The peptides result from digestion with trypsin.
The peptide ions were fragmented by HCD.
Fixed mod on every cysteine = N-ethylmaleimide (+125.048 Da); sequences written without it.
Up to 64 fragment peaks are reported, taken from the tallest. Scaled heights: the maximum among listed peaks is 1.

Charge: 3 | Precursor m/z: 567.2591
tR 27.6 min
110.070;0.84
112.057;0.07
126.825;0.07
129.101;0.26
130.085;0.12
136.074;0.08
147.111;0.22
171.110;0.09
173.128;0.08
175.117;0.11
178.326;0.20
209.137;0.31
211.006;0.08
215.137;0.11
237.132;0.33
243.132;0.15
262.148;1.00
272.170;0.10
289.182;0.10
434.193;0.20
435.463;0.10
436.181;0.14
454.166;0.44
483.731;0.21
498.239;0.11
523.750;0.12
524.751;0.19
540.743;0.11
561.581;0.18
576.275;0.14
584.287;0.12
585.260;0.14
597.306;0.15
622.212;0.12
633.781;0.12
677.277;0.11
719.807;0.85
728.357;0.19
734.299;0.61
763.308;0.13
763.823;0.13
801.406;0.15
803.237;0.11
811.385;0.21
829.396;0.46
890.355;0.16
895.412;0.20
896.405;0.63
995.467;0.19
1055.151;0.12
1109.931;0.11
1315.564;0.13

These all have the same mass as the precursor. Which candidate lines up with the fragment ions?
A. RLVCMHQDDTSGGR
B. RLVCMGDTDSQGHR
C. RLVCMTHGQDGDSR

RLVCMTHGQDGDSR, labeled C. Number of matched b and y ions: 3 for A, 4 for B and 13 for C.

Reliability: 0.99
Peaks accounted for: 110.07 (H immonium); 175.12 (y1); 262.15 (y2); 434.19 (y4); 436.18 (y8++); 483.73 (b7++); 561.58 (prec-NH3+++); 576.28 (b9++); 597.31 (b4); 633.78 (b10++); 677.28 (y6); 719.81 (b12++); 728.36 (b5); 734.30 (y7); 801.41 (a6); 811.39 (b6-H2O); 829.40 (b6)